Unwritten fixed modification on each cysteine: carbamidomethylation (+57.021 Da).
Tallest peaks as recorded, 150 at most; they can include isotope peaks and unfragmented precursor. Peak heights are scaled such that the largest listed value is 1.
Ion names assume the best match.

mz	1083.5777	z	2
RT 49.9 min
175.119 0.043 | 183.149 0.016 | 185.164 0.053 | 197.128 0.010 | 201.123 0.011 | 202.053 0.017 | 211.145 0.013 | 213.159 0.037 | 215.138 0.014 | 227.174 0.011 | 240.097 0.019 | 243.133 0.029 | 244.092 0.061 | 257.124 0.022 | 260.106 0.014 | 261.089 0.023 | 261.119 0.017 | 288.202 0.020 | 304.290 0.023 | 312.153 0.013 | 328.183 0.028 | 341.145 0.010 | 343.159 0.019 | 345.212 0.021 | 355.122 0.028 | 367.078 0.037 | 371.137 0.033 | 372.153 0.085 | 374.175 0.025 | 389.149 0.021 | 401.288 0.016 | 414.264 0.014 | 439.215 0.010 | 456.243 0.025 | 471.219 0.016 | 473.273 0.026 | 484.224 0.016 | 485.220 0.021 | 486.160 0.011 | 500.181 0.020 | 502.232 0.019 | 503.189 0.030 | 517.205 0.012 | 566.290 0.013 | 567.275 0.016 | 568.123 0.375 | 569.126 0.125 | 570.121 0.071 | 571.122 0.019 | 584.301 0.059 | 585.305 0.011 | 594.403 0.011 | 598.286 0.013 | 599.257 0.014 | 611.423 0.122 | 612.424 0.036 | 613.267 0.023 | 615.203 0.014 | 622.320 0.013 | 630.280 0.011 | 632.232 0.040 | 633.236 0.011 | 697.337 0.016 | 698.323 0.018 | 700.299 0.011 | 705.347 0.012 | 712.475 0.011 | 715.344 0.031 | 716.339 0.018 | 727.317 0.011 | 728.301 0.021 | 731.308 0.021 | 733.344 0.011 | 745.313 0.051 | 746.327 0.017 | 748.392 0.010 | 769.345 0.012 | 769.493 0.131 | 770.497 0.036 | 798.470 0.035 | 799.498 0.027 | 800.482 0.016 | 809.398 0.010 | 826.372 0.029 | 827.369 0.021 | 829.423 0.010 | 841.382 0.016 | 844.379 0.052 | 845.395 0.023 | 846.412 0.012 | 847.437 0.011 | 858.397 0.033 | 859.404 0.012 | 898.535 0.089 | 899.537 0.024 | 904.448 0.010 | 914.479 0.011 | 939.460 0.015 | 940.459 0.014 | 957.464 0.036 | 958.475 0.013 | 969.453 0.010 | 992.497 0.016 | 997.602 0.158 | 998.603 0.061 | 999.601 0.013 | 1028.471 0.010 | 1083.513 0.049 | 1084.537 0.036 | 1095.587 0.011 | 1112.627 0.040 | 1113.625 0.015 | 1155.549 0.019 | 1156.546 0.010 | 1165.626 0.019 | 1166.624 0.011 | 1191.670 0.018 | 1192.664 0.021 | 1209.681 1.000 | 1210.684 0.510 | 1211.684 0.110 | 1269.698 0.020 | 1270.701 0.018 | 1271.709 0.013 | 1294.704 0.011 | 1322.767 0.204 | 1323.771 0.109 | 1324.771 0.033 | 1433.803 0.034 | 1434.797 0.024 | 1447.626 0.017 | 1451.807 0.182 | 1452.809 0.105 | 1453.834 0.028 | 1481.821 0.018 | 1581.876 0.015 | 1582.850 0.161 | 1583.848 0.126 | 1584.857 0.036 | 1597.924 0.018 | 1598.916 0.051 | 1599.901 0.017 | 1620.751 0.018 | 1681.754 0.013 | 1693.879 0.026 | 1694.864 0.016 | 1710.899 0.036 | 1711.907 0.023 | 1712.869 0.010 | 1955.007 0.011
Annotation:
  175.119 y1+
  288.202 y2+
  401.288 y3+
  611.423 y5+
  712.475 y6+
  769.493 y7+
  898.535 y8+
  997.602 y9+
  1112.627 y10+
  1209.681 y11+
  1322.767 y12+
  1451.807 y13+
  1582.850 y14+
  1710.899 y15+
  213.159 b2+
  328.183 b3+
  456.243 b4+
  584.301 b5+
  715.344 b6+
  844.379 b7+
  957.464 b8+
  594.403 y5-NH3+
  1095.587 y10-NH3+
  1191.670 y11-H2O+
  1192.664 y11-NH3+
  1433.803 y13-H2O+
  1693.879 y15-NH3+
  847.437 y15-NH3++
  439.215 b4-NH3+
  566.290 b5-H2O+
  567.275 b5-NH3+
  697.337 b6-H2O+
  698.323 b6-NH3+
  826.372 b7-H2O+
  939.460 b8-H2O+
  185.164 a2+
  183.149 int LP-CO
  211.145 int LP
  215.138 int EL-CO
  227.174 int LL
  243.133 int EL
  244.092 int DQ
  257.124 int QQ
  260.106 int QM
  261.089 int ME
  312.153 int PDV
  343.159 int VDQ
  371.137 int QME-H2O
  372.153 int DQQ
  374.175 int MEL
  389.149 int QME
  471.219 int VDQQ
  502.232 int QMEL
  503.189 int DQQM
  517.205 int QQME
  585.305 b5+ M+1
  612.424 y5+ M+1
  770.497 y7+ M+1
  827.369 b7-H2O+ M+1
  899.537 y8+ M+1
  940.459 b8-H2O+ M+1
  958.475 b8+ M+1
  998.603 y9+ M+1
  999.601 y9+ M+2
  1113.625 y10+ M+1
  1210.684 y11+ M+1
  1211.684 y11+ M+2
  1323.771 y12+ M+1
  1324.771 y12+ M+2
  1434.797 y13-H2O+ M+1
  1452.809 y13+ M+1
  1583.848 y14+ M+1
  1584.857 y14+ M+2
  1711.907 y15+ M+1
Plausible peptides:
1. LVDQQMELPDVEGTPLLIR (99%)
PTMs: none
Theoretical neutral mass: 2165.1402 Da
Precursor error: +0.3 ppm
Bonds covered: 16 of 18
Precursor neutral mass: 2165.141 Da

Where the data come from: Taxon: Toxoplasma gondii GT1. The study characterises Daughter Cell Scaffold proteins (DCS1, DCS2, PP2A-B2/DCS3) needed for cytokinetic abscission in Toxoplasma gondii tachyzoites. HA-tagged auxin-degradable strains and the parental Tir1 strain were used in anti-HA co-immunoprecipitations, with input and bound fractions analysed by mass spectrometry to find interacting partners. Recorded for this sample: material: tachyzoites. The sample was digested using trypsin. These spectra were measured on Q Exactive.